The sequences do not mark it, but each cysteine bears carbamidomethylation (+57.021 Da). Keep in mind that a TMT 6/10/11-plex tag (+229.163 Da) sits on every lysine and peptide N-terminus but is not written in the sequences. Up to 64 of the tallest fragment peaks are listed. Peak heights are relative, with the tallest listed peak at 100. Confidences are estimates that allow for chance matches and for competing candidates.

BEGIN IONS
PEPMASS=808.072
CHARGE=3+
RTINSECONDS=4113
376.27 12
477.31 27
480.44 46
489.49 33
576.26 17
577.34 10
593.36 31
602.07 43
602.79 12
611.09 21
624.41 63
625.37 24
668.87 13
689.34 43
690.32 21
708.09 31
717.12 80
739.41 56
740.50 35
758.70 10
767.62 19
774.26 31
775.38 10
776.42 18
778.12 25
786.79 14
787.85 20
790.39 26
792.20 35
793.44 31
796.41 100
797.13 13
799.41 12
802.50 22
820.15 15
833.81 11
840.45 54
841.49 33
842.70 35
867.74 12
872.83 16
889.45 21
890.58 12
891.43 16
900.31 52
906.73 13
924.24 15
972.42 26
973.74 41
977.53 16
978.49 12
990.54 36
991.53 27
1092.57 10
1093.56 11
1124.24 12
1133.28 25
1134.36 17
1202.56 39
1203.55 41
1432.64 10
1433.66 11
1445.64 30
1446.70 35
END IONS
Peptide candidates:
1) GCELISTPDQDHTDFTK (confident)
Formula: C98[13C]8H166N24[15N]2O36S
Theoretical neutral mass: 2421.1888 Da
Matched intensity: 59%
Bond coverage: 12 of 16
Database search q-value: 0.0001
Source protein: Thiamine pyrophosphokinase 1 (TPK1, Q9H3S4)
Position in protein: 87-103
Order not fixed by the main ion series: G1-E3, I5-S6, P8-D9
Interpreted peaks: y1+ at 376.27, y2+ at 477.31, y6++ at 489.49, b3+ at 576.26, b9++ at 602.07, y8++ at 611.09, y3+ at 624.41, y3+ iso1 at 625.37, b4+ at 689.34, b4+ iso1 at 690.32, y10++ at 717.12, y4+ at 739.41, y4+ iso1 at 740.50, y11++ at 767.62, b12++ at 792.20, y5+ at 840.45, y5+ iso1 at 841.49, b13++ at 842.70, y13++ at 867.74, b6+ at 889.45, b6+ iso1 at 890.58, b14++ at 900.31, y14++ at 924.24, b7-H2O+ at 972.42, b15++ at 973.74, y6+ at 977.53, y6+ iso1 at 978.49, b7+ at 990.54, b7+ iso1 at 991.53, y7+ at 1092.57, b9+ at 1202.56, y10+ at 1432.64, b11+ at 1445.64

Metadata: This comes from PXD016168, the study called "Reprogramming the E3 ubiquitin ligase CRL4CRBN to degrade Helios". Organism: Homo sapiens. Recorded for this sample: run type: fraction series; strain: Jurkat; material: cells; health: T-cell acute lymphoblastic leukemia cell line; time: 4 hours; tmt channels: vehicle (DMSO) x3, ALV1 1 µM, ALV2 1 µM; fraction: 3. Enzyme: trypsin. Spectra were acquired by CID fragmentation; the instrument was Orbitrap Fusion Lumos. Fragment masses are of low resolution, good to about 0.5 m/z.